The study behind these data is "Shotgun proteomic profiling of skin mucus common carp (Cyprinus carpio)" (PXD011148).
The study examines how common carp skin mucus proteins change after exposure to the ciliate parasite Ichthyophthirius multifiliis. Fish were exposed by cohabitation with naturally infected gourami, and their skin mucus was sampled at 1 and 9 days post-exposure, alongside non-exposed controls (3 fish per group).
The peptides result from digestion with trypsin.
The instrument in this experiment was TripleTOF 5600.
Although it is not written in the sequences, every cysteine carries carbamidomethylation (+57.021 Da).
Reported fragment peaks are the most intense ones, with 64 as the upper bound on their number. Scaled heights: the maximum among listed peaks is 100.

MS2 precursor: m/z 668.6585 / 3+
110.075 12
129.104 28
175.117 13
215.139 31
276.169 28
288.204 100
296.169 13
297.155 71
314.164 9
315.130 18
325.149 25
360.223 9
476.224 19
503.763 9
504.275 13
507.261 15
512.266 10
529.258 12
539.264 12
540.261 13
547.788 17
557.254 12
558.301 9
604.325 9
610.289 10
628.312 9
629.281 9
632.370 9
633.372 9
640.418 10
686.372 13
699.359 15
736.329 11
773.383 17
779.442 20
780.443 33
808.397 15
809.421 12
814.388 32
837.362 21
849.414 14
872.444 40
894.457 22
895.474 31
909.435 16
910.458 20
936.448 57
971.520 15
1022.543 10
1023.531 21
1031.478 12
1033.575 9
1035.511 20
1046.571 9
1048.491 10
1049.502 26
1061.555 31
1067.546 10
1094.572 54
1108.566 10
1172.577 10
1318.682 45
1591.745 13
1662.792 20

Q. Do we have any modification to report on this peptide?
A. The answer is yes: oxidation on M16.

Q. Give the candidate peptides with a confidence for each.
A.
1. QGGVASGFQHVVTNDM[Oxidation]NVK: 0.99

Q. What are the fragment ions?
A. 936.45 [y8], 872.44 [y8-CH4SO], 814.39 [b9-H2O], 129.10 [y1-H2O], 325.15 [b4-NH3], 837.36 [y7], 1662.79 [y15], 1035.51 [y9], 476.22 [b10-H2O^2+], 773.38 [y7-CH4SO], 971.52 [y9-CH4SO], 507.26 [y4], 1591.75 [y14], 539.26 [b7-H2O], 736.33 [y6], 1172.58 [y10], 1108.57 [y10-CH4SO], 360.22 [y3]

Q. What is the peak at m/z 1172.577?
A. You are looking at y10 at m/z 1172.577, which corresponds to the last 10 residues (HVVTNDMNVK), charge 1+.

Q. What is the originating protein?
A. Macrophage-capping protein (A0A8C1XWS7), residues 178 to 196 (shared; other genes: 21).